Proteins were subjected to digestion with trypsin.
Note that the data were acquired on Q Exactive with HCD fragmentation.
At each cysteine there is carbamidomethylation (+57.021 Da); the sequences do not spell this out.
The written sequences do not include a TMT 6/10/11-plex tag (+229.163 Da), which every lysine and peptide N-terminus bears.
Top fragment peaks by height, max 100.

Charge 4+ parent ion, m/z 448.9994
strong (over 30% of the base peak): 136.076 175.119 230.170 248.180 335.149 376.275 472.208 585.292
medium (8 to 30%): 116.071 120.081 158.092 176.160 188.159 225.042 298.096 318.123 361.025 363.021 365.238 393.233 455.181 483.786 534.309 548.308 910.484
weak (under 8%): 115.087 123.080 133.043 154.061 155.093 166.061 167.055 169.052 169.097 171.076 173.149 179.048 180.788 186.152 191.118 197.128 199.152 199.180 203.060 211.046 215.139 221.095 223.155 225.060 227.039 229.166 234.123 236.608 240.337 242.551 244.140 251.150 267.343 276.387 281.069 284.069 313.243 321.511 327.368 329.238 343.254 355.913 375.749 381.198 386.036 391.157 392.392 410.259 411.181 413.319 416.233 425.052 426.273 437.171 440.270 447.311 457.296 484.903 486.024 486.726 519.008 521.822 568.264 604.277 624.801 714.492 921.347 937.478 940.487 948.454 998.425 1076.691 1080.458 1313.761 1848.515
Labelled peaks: 230.170 intact tag; 175.119 y1+; 472.208 y3+; 335.149 y2+; 585.292 y4+; 136.076 Y immonium; 318.123 y2-NH3+; 455.181 y3-NH3+; 548.308 b5++; 393.233 b1+; 365.238 a1+; 483.786 b4++; 158.092 y1-NH3+; 298.096 HC internal; 251.150 IH internal; 236.608 y3++; 440.270 b3++; 133.043 C(cam) immonium; 568.264 y4-NH3+; 375.749 b2++; 411.181 IHC internal; 223.155 IH-CO internal
Proposed peptide: YKESELIHCR
Match confidence: 0.99
Modified residues: only the fixed ones
Molecular formula: C73[13C]8H131N19[15N]2O22S
Calculated monoisotopic mass: 1791.9707 Da
Matched intensity: 53%
Cleavages seen: 9 of 9
Neutral mass: 1791.968 Da
Residues whose order the peaks leave open: none